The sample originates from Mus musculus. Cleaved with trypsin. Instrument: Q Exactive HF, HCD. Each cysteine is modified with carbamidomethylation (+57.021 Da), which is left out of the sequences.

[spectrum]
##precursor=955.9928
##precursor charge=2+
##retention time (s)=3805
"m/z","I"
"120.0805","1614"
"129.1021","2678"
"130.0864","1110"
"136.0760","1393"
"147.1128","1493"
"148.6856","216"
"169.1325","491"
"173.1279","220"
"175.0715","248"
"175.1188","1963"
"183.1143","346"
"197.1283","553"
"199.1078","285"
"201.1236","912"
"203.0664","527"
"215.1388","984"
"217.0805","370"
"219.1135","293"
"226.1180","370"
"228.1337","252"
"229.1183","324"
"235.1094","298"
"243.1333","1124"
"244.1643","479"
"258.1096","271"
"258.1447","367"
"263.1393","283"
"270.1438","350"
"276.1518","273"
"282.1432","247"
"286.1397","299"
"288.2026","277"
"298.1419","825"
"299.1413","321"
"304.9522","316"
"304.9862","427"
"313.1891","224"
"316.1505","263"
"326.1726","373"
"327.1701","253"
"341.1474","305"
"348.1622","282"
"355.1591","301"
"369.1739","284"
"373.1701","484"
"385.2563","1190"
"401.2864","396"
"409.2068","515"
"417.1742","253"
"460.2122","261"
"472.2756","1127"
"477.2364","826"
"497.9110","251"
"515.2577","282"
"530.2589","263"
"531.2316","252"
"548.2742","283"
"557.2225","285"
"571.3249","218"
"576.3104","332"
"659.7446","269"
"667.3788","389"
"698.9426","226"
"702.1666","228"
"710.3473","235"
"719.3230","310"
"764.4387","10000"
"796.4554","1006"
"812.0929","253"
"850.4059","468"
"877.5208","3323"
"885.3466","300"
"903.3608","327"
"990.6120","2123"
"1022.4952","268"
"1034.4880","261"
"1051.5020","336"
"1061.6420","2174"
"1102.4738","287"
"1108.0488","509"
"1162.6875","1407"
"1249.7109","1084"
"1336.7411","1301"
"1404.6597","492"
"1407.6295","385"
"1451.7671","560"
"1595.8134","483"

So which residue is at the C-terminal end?
Arginine, written R.

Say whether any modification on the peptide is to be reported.
No, none.

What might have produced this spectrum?
1. DSLGSDSSTAIIPHELIR (firm)

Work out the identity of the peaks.
m/z 175.1188: y1 +R
m/z 288.2026: y2 +I
m/z 401.2864: y3 +L
m/z 667.3788: y5 +HE
m/z 764.4387: y6 +P
m/z 877.5208: y7 +I
m/z 990.6120: y8 +I
m/z 1061.6420: y9 +A
m/z 1162.6875: y10 +T
m/z 1249.7109: y11 +S
m/z 1336.7411: y12 +S
m/z 1451.7671: y13 +D
m/z 1595.8134: y15 +GS
m/z 203.0664: b2 +DS
m/z 316.1505: b3 +L
m/z 373.1701: b4 +G
m/z 460.2122: b5 +S
m/z 298.1419: b3-H2O
m/z 355.1591: b4-H2O
m/z 557.2225: b6-H2O
m/z 903.3608: b10-H2O
m/z 175.0715: a2
m/z 173.1279: internal SL-CO
m/z 201.1236: internal SL
m/z 215.1388: internal EL-CO
m/z 243.1333: internal EL
m/z 258.1447: internal SLG

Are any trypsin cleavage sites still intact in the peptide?
No site was missed.

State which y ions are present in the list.
y1, y2, y3, y5, y6, y7, y8, y9, y10, y11, y12, y13 and y15.

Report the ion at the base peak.
m/z 764.4387 is assigned as y6, that is, the last 6 residues (PHELIR), charge 1+.

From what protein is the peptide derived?
Suppressor of fused homolog (Sufu, Q9Z0P7), residues 345 to 362.